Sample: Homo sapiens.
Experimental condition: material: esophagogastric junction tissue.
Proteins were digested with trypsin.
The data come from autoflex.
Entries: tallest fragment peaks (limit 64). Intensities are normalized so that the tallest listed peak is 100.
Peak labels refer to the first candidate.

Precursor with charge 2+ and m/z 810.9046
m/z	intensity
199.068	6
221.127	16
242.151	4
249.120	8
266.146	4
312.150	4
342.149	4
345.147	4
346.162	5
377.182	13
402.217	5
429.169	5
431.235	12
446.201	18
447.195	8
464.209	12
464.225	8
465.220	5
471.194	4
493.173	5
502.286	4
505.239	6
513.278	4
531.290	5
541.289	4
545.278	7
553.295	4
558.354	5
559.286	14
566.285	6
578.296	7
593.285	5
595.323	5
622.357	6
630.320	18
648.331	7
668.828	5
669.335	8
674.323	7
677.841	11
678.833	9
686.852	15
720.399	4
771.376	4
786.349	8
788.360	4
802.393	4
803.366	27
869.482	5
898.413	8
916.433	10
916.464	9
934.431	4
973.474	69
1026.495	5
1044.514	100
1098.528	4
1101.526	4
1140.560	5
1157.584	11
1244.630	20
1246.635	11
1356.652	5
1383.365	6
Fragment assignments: y3 431.235 | y4 545.278 | y5 674.323 | y6 803.366 | y7 916.464 | y8 973.474 | y9 1044.514 | y10 1157.584 | y11 1244.630 | y12^2 686.852 | b2 249.120 | b3 377.182 | b4 464.209 | b6 648.331 | y6-NH3 786.349 | y9-H2O 1026.495 | y10-NH3 1140.560 | y12-H2O^2 677.841 | b4-H2O 446.201 | b4-NH3 447.195 | b5-H2O 559.286 | b6-H2O 630.320 | a2 221.127 | precursor-NH3^2 802.393 | IAG internal 242.151
Call: TFQSIAGLEENFHK
Confidence in the match: almost certain
PTMs: none; Calculated monoisotopic mass: 1619.7944 Da; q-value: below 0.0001; From protein: Myc box-dependent-interacting protein 1 (BIN1, O00499); Species: Homo sapiens; Residues whose order the peaks leave open: T1-F2, F12-K14